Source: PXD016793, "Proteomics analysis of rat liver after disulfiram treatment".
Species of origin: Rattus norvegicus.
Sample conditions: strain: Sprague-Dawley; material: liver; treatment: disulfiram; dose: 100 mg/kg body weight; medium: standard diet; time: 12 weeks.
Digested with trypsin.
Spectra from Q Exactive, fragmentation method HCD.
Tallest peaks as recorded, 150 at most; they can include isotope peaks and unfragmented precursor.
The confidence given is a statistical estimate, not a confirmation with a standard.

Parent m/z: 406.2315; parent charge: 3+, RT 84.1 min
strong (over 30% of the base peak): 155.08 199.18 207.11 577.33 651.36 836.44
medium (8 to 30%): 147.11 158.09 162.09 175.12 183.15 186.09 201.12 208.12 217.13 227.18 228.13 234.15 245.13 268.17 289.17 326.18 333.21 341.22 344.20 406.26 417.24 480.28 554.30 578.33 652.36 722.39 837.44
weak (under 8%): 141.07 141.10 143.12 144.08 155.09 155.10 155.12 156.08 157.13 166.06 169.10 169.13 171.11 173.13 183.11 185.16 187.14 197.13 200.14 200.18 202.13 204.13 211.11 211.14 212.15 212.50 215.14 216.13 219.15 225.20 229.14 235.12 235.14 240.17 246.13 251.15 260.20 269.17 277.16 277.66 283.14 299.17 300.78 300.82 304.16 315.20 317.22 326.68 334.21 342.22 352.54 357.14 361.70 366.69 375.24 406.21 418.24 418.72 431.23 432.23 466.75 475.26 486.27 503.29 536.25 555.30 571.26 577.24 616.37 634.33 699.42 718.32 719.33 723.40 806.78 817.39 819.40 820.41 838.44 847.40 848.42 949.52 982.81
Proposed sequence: GPLINAPHLER
Chance of being right: 99%
Molecular formula: C54H89N17O15; Monoisotopic mass: 1215.6724 Da; Precursor error: +0.2 ppm; Bonds covered: 9 of 10; Source protein: 4-trimethylaminobutyraldehyde dehydrogenase (Aldh9a1, Q9JLJ3); Residues: 328-338; Organism: Rattus norvegicus; Measured neutral mass: 1215.673 Da; Stretches of unproven order: G1-P2
Ion assignments:
| m/z | ion |
|---|---|
| 155.08 | b2 |
| 158.09 | y1-17 |
| 175.12 | y1 |
| 240.17 | a3 |
| 268.17 | b3 |
| 269.17 | b3 13C |
| 277.66 | y4^2+ |
| 283.14 | int NAP |
| 299.17 | int INA |
| 304.16 | y2 |
| 326.18 | y5^2+ |
| 326.68 | y5^2+ 13C |
| 341.22 | int LIN |
| 342.22 | int LIN 13C |
| 361.70 | y6^2+ |
| 417.24 | y3 |
| 418.24 | y3 13C |
| 418.72 | y7^2+ |
| 466.75 | y8-17^2+ |
| 475.26 | y8^2+ |
| 554.30 | y4 |
| 555.30 | y4 13C |
| 634.33 | y5-17 |
| 651.36 | y5 |
| 652.36 | y5 13C |
| 722.39 | y6 |
| 723.40 | y6 13C |
| 819.40 | y7-17 |
| 820.41 | y7-17 13C |
| 836.44 | y7 |
| 837.44 | y7 13C |
| 949.52 | y8 |